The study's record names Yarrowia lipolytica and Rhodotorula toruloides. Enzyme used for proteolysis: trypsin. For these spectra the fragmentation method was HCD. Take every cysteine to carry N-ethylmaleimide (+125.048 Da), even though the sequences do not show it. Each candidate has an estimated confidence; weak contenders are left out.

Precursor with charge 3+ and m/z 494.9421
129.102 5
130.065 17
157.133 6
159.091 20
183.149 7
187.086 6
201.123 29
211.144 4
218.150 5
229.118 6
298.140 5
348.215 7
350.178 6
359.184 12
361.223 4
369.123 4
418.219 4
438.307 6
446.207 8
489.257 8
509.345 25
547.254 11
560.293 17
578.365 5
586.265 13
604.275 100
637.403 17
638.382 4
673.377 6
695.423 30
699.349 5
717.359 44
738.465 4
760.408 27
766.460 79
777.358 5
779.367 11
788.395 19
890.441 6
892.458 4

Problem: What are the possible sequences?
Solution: {"KPIVAWAIGTCAK": "confident"}

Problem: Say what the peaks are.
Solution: 218.150 y2, 446.207 y3, 547.254 y4, 604.275 y5, 717.359 y6, 359.184 y6^2+, 788.395 y7, 438.307 b4, 509.345 b5, 695.423 b6, 348.215 b6^2+, 766.460 b7, 129.102 y1-H2O, 201.123 y2-NH3, 586.265 y5-H2O, 699.349 y6-H2O, 350.178 y6-H2O^2+, 211.144 b4-NH3^2+, 738.465 a7, 159.091 immonium W

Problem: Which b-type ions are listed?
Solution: b4, b5, b6 and b7.